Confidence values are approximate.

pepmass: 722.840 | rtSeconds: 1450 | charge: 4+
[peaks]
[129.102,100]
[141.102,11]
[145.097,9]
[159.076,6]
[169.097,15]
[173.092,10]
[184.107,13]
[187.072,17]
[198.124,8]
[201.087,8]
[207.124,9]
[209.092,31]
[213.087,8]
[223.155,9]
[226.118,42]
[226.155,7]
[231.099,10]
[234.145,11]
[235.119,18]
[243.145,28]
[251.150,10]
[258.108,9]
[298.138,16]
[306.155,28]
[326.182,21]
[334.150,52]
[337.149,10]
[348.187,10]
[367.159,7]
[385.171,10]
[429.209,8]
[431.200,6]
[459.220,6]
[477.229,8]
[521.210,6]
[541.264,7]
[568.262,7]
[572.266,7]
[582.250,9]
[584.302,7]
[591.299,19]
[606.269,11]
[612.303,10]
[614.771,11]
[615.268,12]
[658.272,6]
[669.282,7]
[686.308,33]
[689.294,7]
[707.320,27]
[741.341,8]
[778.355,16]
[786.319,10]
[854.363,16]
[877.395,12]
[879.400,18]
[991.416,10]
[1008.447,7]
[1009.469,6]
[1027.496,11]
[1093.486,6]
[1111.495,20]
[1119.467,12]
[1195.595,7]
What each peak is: 234.145 [y2], 348.187 [y3], 477.229 [y4], 606.269 [y5], 707.320 [y6], 778.355 [y7], 879.400 [y8], 1008.447 [y9], 243.145 [b2], 429.209 [b4], 615.268 [b6], 686.308 [b7], 459.220 [y4-H2O], 431.200 [y8-H2O^2], 991.416 [y9-NH3], 1009.469 [y19-NH3^2], 226.118 [b2-NH3], 669.282 [b7-NH3], 258.108 [internal GEA], 298.138 [internal EAP], 385.171 [internal PAES], 541.264 [internal PKEDA], 584.302 [internal PAESAK]
Top candidate: NKGEGEAPAESAKPKEDAAETATEENKS
Assignment confidence: 0.90
Modifications: none; Theoretical neutral mass: 2887.3319 Da; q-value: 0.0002; Precursor neutral mass: 2887.331 Da

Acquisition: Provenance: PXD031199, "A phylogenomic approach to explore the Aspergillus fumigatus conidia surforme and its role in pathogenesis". Proteins were subjected to digestion with trypsin. Recorded on Q Exactive HF.